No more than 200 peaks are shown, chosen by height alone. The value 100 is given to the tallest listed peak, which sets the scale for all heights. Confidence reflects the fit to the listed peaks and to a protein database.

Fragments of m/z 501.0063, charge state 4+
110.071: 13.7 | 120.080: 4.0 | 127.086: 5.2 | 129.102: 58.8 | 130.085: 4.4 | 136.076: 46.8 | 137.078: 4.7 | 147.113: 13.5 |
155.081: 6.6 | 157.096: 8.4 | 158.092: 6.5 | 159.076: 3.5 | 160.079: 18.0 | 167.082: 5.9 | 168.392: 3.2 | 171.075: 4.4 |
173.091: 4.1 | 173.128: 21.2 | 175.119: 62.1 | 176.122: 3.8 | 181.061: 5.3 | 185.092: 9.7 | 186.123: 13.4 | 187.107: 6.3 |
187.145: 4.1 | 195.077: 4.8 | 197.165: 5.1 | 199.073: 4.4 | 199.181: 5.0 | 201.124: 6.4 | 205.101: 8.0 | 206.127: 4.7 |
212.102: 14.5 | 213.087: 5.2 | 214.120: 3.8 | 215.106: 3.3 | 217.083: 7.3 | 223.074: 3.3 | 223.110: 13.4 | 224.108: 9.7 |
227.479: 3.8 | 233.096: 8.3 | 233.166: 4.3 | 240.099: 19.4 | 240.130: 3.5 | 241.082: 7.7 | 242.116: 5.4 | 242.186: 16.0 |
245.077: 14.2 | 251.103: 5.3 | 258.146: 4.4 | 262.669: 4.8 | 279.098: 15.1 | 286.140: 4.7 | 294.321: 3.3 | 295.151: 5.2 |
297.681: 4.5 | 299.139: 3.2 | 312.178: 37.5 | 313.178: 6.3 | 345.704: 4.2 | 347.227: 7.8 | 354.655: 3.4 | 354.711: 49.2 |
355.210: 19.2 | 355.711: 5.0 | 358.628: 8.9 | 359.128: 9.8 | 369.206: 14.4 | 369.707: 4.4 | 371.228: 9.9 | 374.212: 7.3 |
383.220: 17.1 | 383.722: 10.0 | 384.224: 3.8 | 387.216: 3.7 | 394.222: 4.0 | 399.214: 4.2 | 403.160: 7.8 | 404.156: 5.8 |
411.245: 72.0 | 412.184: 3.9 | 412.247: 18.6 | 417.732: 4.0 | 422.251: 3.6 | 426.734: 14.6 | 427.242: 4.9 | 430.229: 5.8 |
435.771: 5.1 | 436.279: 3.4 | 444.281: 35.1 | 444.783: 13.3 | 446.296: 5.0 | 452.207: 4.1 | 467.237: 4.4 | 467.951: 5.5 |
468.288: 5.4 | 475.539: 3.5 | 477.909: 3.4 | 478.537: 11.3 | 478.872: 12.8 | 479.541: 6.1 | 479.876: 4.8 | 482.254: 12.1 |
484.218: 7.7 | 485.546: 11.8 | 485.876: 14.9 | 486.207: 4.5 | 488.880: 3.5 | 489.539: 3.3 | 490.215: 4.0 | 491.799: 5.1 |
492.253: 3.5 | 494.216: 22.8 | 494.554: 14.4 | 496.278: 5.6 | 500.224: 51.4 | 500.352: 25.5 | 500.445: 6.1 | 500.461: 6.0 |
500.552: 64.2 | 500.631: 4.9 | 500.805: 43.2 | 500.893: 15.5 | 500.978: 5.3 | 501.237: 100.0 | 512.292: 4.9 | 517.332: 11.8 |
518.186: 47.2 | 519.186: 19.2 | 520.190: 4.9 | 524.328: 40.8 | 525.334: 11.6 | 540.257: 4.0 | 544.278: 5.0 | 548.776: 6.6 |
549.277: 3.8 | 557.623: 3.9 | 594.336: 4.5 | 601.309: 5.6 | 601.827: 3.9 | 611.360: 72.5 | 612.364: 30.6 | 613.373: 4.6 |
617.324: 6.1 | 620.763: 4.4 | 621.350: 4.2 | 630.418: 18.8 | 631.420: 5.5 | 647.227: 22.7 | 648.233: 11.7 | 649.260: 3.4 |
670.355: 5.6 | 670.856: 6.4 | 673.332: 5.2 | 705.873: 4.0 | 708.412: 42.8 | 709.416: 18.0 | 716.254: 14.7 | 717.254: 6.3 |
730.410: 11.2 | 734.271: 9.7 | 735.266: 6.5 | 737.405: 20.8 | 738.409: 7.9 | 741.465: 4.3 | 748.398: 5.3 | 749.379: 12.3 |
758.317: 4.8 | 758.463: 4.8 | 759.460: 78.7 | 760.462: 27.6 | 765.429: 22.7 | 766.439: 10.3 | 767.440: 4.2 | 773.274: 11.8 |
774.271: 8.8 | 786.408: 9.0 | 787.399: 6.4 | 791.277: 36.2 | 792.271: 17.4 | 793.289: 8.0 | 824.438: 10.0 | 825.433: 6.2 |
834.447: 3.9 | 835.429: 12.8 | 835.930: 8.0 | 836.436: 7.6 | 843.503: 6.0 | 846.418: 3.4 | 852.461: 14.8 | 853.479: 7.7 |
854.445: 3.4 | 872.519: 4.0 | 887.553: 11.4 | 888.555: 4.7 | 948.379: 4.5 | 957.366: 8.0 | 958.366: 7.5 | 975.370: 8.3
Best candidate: MTVSTAAHGAHLSPQLSHR, probability 90%
PTMs: none; Elemental formula: C84H137N29O26S; Calculated monoisotopic mass: 2000.0010 Da; Explained intensity: 11%; Bonds covered: 12 of 18; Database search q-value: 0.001; Species: Bos taurus; Observed mass: 1999.996 Da
Fragment ions:
175.119  y1
312.178  y2
737.405  y6
369.206  y6^2+
110.071  immonium H
835.429  y16^2+
824.438  y7
233.096  b2
205.101  a2
835.930  y16^2+ 13C
738.409  y6 13C
836.436  y16^2+ 13C2
158.092  y1-17
670.856  y12^2+ 13C
313.178  y2 13C
670.355  y12^2+
295.151  y2-17
512.292  y4
369.707  y6^2+ 13C
399.214  y3
705.873  y13^2+
601.827  y11^2+
176.122  y1 13C
214.120  y5^3+
Likely also present: IKEIAVTVK [z=2] - y1 147.113, b2 242.186, y3 347.227, b3 371.228, y4 446.296, y5 517.332, y6 630.418, y7 759.460, y8 887.553

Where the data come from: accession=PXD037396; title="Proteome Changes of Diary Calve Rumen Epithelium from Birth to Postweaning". Sample: Bos taurus. The sample: strain: Holstein; material: rumen epithelium. Protease used: trypsin. Acquisition: HCD on Q Exactive HF.